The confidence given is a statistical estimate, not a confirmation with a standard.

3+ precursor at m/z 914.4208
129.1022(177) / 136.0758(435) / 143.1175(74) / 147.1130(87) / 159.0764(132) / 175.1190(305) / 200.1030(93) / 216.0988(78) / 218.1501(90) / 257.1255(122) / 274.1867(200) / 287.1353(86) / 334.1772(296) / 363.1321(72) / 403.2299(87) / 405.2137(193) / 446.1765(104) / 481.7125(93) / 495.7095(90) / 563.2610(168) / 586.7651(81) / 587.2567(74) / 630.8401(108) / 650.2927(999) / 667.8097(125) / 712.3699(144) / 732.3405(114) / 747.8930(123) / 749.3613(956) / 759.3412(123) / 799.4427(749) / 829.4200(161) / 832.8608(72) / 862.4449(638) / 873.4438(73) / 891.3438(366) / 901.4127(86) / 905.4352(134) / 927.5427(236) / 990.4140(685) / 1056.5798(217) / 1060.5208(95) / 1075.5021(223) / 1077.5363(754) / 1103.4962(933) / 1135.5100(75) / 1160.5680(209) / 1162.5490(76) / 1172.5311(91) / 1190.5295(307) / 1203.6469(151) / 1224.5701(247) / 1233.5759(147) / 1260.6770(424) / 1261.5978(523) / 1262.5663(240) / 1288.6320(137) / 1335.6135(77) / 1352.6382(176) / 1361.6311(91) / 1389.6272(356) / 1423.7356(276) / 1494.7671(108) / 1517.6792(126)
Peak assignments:
y1 +R: 175.1190
y2 +V: 274.1867
y3 +E: 403.2299
y4 +C(cam): 563.2610
y5 +S: 650.2927
y6 +V: 749.3613
y7 +I: 862.4449
y9 +SQ: 1077.5363
y10 +M(ox): 1224.5701
y11 +Q: 1352.6382
b8: 891.3438
b8(2+): 446.1765
b9 +V: 990.4140
b9(2+): 495.7095
b10 +I: 1103.4962
b11 +S: 1190.5295
b13 +AQ: 1389.6272
b14 +Q: 1517.6792
b14(2+): 759.3412
b15(2+) +M(ox): 832.8608
y6-NH3: 732.3405
y10-CH4SO: 1160.5680
y11-CH4SO: 1288.6320
y11-NH3: 1335.6135
y11-H2O(2+): 667.8097
b11-H2O(2+): 586.7651
b11-NH3(2+): 587.2567
a10: 1075.5021
a13: 1361.6311
SA internal: 159.0764
AQ internal: 200.1030
SQ internal: 216.0988
QQ internal: 257.1255
SAQ internal: 287.1353
QM(ox)S internal: 363.1321
Putative peptide: SDDSSRNEVISAQQM(ox)SQIVSC(cam)EVR [confident]
Calculated monoisotopic mass: 2740.2392 Da; Mass error: +0.5 ppm; Matched intensity: 62%; Protein's organism: Homo sapiens; Residues whose order the peaks leave open: S1-E8, A12-Q13, S16-Q17

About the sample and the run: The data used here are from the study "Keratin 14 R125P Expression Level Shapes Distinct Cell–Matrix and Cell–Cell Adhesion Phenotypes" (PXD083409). The sample analysed here came from Homo sapiens. Experimental condition: material: integrin adhesion complexes from keratinocytes; time: 72 h culture; extract: DTBP-crosslinked integrin adhesion complex isolation, in-gel trypsin digestion. Digestion of the proteins employed trypsin. Instrument | Q Exactive HF.